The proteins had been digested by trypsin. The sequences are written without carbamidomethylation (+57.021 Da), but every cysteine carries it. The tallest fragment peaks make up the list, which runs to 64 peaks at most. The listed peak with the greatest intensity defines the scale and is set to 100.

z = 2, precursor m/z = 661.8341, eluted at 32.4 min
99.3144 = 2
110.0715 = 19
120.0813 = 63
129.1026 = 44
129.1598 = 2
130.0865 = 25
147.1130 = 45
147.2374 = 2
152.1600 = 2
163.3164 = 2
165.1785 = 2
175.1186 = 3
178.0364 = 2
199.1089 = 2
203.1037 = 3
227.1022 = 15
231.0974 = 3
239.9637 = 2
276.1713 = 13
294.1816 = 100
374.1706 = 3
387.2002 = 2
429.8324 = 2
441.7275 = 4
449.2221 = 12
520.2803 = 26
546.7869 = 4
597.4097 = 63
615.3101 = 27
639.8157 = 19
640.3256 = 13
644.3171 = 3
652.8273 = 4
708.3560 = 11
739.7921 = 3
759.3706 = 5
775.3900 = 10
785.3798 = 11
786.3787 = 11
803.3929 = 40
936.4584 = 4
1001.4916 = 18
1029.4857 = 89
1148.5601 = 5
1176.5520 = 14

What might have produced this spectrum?
TERLDSTPEFK (confidence 0.99)

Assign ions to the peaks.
{"imm F": 120.0813, "y1-H2O": 129.1026, "y1-NH3": 130.0865, "y1": 147.1130, "internal TP": 199.1089, "a2": 203.1037, "internal PE": 227.1022, "b2": 231.0974, "y2-H2O": 276.1713, "y2": 294.1816, "internal PEF": 374.1706, "b3": 387.2002, "y4": 520.2803, "y9++": 546.7869, "b5": 615.3101, "prec-H2O++": 652.8273, "y6": 708.3560, "a7": 775.3900, "b7-H2O": 785.3798, "b7-H2O iso1": 786.3787, "b7": 803.3929, "y8": 936.4584, "a9": 1001.4916, "b9": 1029.4857, "a10": 1148.5601, "b10": 1176.5520}

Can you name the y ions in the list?
y1, y2, y4, y6, y8 and y9.

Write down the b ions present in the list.
b2, b3, b5, b7, b9 and b10.